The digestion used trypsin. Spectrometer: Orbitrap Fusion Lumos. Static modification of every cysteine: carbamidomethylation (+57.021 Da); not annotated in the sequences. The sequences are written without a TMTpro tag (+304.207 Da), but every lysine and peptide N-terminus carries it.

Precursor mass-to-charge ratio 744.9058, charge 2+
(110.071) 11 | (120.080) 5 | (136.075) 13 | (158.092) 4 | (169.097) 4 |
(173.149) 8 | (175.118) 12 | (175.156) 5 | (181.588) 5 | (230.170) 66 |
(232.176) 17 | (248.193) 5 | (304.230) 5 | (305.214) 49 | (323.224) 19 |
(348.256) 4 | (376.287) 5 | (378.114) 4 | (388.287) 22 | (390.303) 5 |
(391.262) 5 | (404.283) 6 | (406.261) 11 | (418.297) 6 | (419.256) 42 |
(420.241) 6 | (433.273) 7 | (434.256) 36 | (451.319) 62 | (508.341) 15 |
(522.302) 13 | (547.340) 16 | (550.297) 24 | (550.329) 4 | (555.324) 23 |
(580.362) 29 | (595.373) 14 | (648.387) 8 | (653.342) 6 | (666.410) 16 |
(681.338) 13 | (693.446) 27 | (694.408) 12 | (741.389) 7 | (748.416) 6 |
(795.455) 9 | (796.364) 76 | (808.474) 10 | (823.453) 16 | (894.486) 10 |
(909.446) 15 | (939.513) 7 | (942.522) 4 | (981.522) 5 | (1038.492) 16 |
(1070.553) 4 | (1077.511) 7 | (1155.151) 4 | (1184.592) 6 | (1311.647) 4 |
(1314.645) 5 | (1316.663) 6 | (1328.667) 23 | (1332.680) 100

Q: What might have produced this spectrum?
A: NMMDIEK
Match confidence: 99%

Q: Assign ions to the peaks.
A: 451.32 -> y1, 580.36 -> y2, 693.45 -> y3, 808.47 -> y4, 939.51 -> y5, 1070.55 -> y6, 419.26 -> b1, 550.30 -> b2, 681.34 -> b3, 796.36 -> b4, 909.45 -> b5, 1038.49 -> b6, 391.26 -> a1, 522.30 -> a2, 653.34 -> a3, 378.11 -> int(MMD), 305.21 -> cleaved tag

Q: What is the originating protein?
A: Solute carrier family 12 member 4 (Slc12a4, Q9JIS8), residues 751 to 757.